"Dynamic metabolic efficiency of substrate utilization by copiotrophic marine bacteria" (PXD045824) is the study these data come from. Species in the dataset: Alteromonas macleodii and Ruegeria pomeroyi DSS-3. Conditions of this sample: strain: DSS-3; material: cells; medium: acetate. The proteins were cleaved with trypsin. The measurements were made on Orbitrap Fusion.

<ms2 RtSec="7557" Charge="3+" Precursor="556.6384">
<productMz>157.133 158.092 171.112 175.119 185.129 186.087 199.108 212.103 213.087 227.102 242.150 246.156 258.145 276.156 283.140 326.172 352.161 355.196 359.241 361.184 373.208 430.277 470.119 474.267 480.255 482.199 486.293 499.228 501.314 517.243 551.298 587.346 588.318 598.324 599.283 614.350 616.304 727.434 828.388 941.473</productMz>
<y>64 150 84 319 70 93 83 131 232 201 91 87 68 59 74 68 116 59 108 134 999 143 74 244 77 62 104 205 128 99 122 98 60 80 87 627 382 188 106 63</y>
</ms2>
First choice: NPASFVPDILGALPEK
Match probability: 99%
Mods: none; Chemical formula: C77H122N18O23; Theoretical neutral mass: 1666.8930 Da; Explained intensity: 69%; Cleavages seen: 10 of 15; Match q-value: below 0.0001; Organism: Ruegeria pomeroyi; Neutral mass: 1666.893 Da; Order not fixed by the main ion series: N1-P2, S4-F5, P7-D8, G11-A12, E15-K16
Interpreted peaks:
157.133,int. AL-CO
171.112,int. LG
185.129,int. AL
199.108,int. PE-CO
212.103,b2
213.087,int. PD
227.102,int. PE
242.150,int. LGA
258.145,y2-H2O
276.156,y2
283.140,b3
326.172,int. PDI
352.161,b4-H2O
355.196,y3-H2O
373.208,y3
486.293,y4
499.228,b5-H2O
517.243,b5
588.318,a6
599.283,b6-NH3
614.350,y6
616.304,b6
727.434,y7
828.388,b8
941.473,b9